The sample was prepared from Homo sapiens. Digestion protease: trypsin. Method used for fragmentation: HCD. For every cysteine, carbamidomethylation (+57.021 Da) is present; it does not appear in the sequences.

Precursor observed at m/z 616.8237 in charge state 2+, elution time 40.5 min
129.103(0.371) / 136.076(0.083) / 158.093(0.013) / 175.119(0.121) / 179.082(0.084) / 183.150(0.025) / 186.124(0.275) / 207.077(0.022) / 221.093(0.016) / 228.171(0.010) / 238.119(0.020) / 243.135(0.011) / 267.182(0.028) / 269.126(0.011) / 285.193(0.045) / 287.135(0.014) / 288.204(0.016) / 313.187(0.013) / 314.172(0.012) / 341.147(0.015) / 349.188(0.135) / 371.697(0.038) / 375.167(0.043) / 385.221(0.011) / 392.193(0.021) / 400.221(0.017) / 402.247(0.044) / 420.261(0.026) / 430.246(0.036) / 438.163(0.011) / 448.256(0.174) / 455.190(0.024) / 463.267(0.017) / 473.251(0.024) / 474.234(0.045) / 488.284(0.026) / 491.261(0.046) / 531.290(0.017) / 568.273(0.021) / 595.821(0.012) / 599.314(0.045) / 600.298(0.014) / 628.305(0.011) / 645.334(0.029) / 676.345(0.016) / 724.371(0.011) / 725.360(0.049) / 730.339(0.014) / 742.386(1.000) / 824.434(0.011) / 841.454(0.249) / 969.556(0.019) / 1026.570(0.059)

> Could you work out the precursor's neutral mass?
By the relation M = (m/z − 1.00728) × 2, M is 1231.633 Da.

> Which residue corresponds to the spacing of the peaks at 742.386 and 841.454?
Observed 99.068, residue mass 99.068, matched to valine (V).

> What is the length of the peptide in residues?
Length: 10 residues.

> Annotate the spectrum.
175.119 y1 | 288.204 y2 | 402.247 y3 | 531.290 y4 | 645.334 y5 | 742.386 y6 | 371.697 y6++ | 841.454 y7 | 969.556 y8 | 1026.570 y9 | 207.077 b1 | 392.193 b3 | 491.261 b4 | 158.093 y1-NH3 | 385.221 y3-NH3 | 628.305 y5-NH3 | 724.371 y6-H2O | 725.360 y6-NH3 | 824.434 y7-NH3 | 375.167 b3-NH3 | 473.251 b4-H2O | 474.234 b4-NH3 | 179.082 a1 | 463.267 a4 | 186.124 int GK | 228.171 int KV | 285.193 int GKV | 341.147 int PNE | 455.190 int PNEN | 568.273 int PNENI | 136.076 Y immonium

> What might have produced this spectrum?
[+43.0058]-YGKVPNENIR
Reliability: high
Also possible: none

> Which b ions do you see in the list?
b1, b3 and b4.

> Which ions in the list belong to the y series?
y1, y2, y3, y4, y5, y6, y7, y8 and y9.

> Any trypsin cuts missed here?
1 missed: after K3.